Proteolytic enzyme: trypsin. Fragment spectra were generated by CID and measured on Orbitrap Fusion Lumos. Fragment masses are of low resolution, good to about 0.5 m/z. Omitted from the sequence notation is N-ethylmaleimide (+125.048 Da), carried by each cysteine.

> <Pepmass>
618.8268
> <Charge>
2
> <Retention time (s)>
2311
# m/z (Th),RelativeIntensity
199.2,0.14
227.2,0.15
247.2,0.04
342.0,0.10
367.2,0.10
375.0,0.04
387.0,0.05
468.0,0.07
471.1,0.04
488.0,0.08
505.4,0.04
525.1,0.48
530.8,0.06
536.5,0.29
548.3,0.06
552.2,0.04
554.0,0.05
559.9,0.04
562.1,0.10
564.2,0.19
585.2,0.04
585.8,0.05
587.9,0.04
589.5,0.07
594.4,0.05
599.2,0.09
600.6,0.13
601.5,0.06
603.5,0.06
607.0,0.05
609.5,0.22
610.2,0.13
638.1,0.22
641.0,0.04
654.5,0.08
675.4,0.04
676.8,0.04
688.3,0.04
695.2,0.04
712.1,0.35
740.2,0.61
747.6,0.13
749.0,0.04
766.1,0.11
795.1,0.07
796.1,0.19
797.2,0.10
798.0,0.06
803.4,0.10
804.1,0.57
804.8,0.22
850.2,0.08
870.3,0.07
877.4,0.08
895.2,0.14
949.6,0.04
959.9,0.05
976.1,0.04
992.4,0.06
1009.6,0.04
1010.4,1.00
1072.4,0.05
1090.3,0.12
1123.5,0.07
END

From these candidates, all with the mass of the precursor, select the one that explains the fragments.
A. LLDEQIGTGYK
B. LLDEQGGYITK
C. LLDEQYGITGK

Answer: A
Matched b and y ions per candidate: 17 for A, 12 for B and 12 for C.

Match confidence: 0.99
Interpreted peaks: 367.2 = y3 | 468.0 = y4 | 525.1 = y5 | 638.1 = y6 | 766.1 = y7 | 895.2 = y8 | 1010.4 = y9 | 1123.5 = y10 | 562.1 = y10^2+ | 227.2 = b2 | 342.0 = b3 | 471.1 = b4 | 599.2 = b5 | 712.1 = b6 | 870.3 = b8 | 1090.3 = b10 | 992.4 = y9-18 | 695.2 = b6-17 | 1072.4 = b10-18 | 199.2 = a2 | 609.5 = precursor-18^2+